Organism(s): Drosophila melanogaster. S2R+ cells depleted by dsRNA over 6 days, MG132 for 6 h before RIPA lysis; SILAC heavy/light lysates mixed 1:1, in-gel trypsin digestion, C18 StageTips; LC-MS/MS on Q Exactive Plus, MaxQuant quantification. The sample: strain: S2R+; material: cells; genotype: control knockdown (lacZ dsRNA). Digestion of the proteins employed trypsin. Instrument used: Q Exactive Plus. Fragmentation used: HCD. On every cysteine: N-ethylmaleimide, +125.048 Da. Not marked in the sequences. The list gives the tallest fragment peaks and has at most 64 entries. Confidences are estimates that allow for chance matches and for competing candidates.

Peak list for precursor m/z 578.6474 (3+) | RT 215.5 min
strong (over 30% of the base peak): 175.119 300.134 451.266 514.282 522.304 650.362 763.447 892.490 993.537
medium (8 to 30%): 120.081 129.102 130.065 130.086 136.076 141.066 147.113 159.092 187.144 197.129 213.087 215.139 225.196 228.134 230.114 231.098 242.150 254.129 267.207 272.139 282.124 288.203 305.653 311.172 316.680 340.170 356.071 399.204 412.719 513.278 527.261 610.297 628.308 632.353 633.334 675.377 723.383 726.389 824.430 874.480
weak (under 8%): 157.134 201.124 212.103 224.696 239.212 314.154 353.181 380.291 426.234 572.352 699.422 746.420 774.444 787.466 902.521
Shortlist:
* (+42.01)-AWVQTLTELQAYIR [85%]
Mods: acetylation on the N-terminus
Molecular formula: C80H124N20O23
Calculated monoisotopic mass: 1732.9148 Da
Share of listed intensity explained: 67%
Cleavages seen: 12 of 13
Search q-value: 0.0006
Taxon: Drosophila melanogaster
Annotation:
- 136.08: immonium Y
- 159.09: immonium W
- 175.12: y1
- 187.14: internal TL-CO
- 197.13: internal TL-H2O
- 212.10: internal QT-H2O
- 213.09: internal TE-H2O
- 215.14: internal TL
- 228.13: internal VQ
- 230.11: internal QT
- 231.10: internal TE
- 242.15: internal LQ
- 272.14: a2
- 282.12: b2-H2O
- 288.20: y2
- 300.13: b2
- 399.20: b3
- 451.27: y3
- 522.30: y4
- 527.26: b4
- 610.30: b5-H2O
- 628.31: b5
- 633.33: y5-NH3
- 650.36: y5
- 723.38: b6-H2O
- 746.42: y6-NH3
- 763.45: y6
- 824.43: b7-H2O
- 874.48: y7-H2O
- 892.49: y7
- 993.54: y8